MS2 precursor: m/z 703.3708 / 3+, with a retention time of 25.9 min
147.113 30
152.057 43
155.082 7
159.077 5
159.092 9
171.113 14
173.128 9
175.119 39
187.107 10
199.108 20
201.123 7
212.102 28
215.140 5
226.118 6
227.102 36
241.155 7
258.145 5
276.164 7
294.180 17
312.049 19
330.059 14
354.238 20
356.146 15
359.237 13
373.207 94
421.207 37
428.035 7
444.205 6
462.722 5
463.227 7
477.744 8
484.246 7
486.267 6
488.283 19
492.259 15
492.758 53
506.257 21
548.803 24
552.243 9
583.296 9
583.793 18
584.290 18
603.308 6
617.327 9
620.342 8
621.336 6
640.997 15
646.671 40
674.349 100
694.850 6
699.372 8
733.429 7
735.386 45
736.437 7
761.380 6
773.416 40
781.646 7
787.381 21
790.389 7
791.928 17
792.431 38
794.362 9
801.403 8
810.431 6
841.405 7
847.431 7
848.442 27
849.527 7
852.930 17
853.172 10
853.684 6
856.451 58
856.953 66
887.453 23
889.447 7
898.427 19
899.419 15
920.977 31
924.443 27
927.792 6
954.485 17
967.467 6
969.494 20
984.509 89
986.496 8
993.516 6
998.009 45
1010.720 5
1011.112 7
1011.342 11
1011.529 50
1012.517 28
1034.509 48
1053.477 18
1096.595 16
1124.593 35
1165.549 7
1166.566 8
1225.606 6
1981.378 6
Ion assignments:
175.12  y1+
359.24  y3+
488.28  y4+
617.33  y5+
674.35  y6+
773.42  y7+
887.45  y8+
984.51  y9+
492.76  y9++
735.39  y13++
791.93  y14++
856.45  y15++
920.98  y16++
969.49  y17++
646.67  y17+++
998.01  y18++
171.11  b2+
506.26  b9++
1124.59  b10+
484.25  y9-NH3++
1096.60  a10+
356.15  int. PEE
486.27  int. ITRD
856.95  y15++ M+1
Rank 1: LGPEEITRDIPNVGEEALR
Conf.: very high
Modifications: none | Error: -0.2 ppm | Intensity explained: 42% | Backbone bonds with an ion: 15 of 18 | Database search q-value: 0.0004 | From protein: DNA-directed RNA polymerase subunit beta (rpoB, B8GZW7) | Species: Caulobacter vibrioides | Order not fixed by the main ion series: T7-D9, A17-L18

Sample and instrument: Species sampled: Caulobacter vibrioides NA1000. Cells lysed by pressure disruption, TCA/acetone protein precipitation, Lys-C/trypsin digestion, SCX fractionation, Fe-IMAC phosphopeptide enrichment; nano-LC C18 reversed phase, Q Exactive data-dependent MS/MS, positive mode. Experimental condition: strain: NA1000; material: cells; genotype: wild type; time: exponential phase; medium: PYE; extract: SCX fraction, IMAC phosphopeptide enrichment. Peptides were produced with trypsin as the protease. How were the spectra acquired? On Q Exactive, using HCD.